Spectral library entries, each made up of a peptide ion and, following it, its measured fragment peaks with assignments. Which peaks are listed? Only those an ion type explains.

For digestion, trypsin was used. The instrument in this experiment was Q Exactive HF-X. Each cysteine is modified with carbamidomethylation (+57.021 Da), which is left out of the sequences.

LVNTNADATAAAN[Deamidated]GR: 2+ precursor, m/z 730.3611
175.119 ... 300 y1
185.164 ... 693 a2
213.160 ... 235 b2
216.097 ... 180 internal-NT
232.140 ... 999 y2
327.201 ... 213 b3
347.163 ... 302 y3
560.271 ... 291 y6
661.325 ... 233 y7
732.364 ... 252 y8
847.391 ... 462 y9
918.416 ... 385 y10
1032.469 ... 237 y11
1230.526 ... 245 y13-NH3
Confidence: 0.99

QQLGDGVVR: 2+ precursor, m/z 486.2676
101.070 ... 110 a1
175.118 ... 403 y1
239.111 ... 254 b2-H2O
240.096 ... 331 b2-NH3
257.122 ... 103 b2
257.159 ... 182 y2-NH3
274.185 ... 102 y2
430.275 ... 598 y4
477.259 ... 481 p-H2O^2
545.300 ... 168 y5
602.327 ... 999 y6
715.405 ... 531 y7
Confidence: 0.99